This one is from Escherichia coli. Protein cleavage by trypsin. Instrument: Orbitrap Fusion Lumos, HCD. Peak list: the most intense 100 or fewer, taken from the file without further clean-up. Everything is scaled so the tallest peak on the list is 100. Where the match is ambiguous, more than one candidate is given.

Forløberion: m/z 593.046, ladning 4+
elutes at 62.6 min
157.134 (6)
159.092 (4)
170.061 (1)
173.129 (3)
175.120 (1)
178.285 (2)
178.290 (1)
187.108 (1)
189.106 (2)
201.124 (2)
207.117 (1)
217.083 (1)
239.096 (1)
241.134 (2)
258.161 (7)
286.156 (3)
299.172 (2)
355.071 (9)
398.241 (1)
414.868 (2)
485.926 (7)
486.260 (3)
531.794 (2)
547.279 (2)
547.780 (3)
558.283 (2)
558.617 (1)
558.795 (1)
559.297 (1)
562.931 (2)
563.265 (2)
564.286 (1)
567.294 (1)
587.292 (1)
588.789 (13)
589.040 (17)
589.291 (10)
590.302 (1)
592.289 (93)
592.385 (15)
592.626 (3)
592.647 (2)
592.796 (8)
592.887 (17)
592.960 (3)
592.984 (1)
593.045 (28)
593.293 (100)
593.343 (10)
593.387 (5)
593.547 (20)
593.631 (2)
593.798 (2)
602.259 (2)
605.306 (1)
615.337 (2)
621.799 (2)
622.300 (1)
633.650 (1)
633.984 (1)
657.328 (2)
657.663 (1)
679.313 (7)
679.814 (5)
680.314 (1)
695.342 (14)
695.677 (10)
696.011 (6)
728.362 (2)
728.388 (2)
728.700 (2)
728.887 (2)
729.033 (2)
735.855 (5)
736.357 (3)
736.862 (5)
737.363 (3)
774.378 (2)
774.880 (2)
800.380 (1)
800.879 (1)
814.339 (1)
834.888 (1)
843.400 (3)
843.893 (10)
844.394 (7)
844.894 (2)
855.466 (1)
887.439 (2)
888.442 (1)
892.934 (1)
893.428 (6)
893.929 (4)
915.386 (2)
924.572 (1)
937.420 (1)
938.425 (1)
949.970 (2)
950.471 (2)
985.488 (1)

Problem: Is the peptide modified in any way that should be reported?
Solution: Yes, it is modified: deamidation on N10.

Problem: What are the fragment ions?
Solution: y5 = 605.31, y9(2+) = 564.29, y10(2+) +D = 621.80, y10(3+) = 414.87, y11(2+) +N(deam) = 679.31, y12(2+) +L = 735.86, y13(2+) +E = 800.38, y14(2+) +S = 843.89, y14(3+) = 562.93, y15(2+) +V = 893.43, y16(2+) +L = 949.97, y16(3+) = 633.65, y17(2+) +A = 985.49, y17(3+) = 657.33, y18(3+) +N = 695.34, y19(3+) +V = 728.36, b2 +WV = 286.16, y5-H2O = 587.29, y14-H2O(2+) = 834.89, b5-NH3 = 567.29, a2 = 258.16, precursor-NH3(4+) = 588.79, precursor(4+) = 593.05, VS internal = 187.11, SE internal = 217.08, NAL internal = 299.17, VNAL internal = 398.24, imm W = 159.09, y14(3+) 13C = 563.27, precursor-NH3(4+) 13C = 589.04, precursor-NH3(4+) 13C2 = 589.29, y10(2+) 13C = 622.30, y16(3+) 13C = 633.98, y17(3+) 13C = 657.66, y11(2+) 13C = 679.81, y11(2+) 13C2 = 680.31, y18(3+) 13C = 695.68, y18(3+) 13C2 = 696.01, y19(3+) 13C = 728.70, y19(3+) 13C2 = 729.03, y12(2+) 13C = 736.36, y13(2+) 13C = 800.88, y14(2+) 13C = 844.39, y14(2+) 13C2 = 844.89, y15(2+) 13C = 893.93, y16(2+) 13C = 950.47

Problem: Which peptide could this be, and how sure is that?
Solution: {"WVNALVSELN(deam)DKEQHGSQWK": "99%"}

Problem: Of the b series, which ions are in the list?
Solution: b2.